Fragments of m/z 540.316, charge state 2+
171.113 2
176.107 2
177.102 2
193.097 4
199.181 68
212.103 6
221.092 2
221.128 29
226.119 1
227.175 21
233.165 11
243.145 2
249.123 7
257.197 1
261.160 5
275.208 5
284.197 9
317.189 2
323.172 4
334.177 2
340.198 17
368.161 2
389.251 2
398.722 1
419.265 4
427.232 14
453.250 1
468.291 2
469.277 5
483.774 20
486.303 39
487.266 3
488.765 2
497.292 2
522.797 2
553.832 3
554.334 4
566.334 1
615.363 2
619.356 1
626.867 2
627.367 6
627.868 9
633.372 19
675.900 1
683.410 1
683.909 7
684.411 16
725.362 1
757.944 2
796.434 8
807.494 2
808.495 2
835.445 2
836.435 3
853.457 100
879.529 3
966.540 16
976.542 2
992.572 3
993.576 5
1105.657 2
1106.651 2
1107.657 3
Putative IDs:
1) LLGYFPNKK: 99%
Chemical formula: C53H82N12O12
Calculated mass: 1078.6175 Da
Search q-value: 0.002
Source protein: DNA repair protein RAD50 (RAD50, Q92878)
Protein positions: 566-574
Cleavage: one end was not made by the enzyme
Peak labels: 275.208 y2; 389.251 y3; 486.303 y4; 633.372 y5; 317.189 y5 2+; 796.434 y6; 398.722 y6 2+; 853.457 y7; 427.232 y7 2+; 966.540 y8; 483.774 y8 2+; 227.175 b2; 284.197 b3; 257.197 y2-H2O; 468.291 y4-H2O; 469.277 y4-NH3; 836.435 y7-NH3; 199.181 a2; 171.113 internal-LG; 193.097 internal-GY-CO; 212.103 internal-PN; 221.092 internal-GY; 243.145 internal-NK; 334.177 internal-LGY; 340.198 internal-PNK; 368.161 internal-GYF; 487.266 internal-FPNK

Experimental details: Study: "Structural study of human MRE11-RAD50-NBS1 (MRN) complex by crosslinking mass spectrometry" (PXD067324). Sample from Homo sapiens. Recorded for this sample: material: purified recombinant MRN complex with ATM and DNA; strain: Expi293F (expression host); treatment: BS3 crosslinking with 80 bp dsDNA, ATP and ATM; extract: in-gel trypsin digest. Peptides were generated by digestion with trypsin. Which instrument? Orbitrap Exploris 480. The peak lists were processed by MaxQuant, which moves fragments of known charge to their 1+ m/z.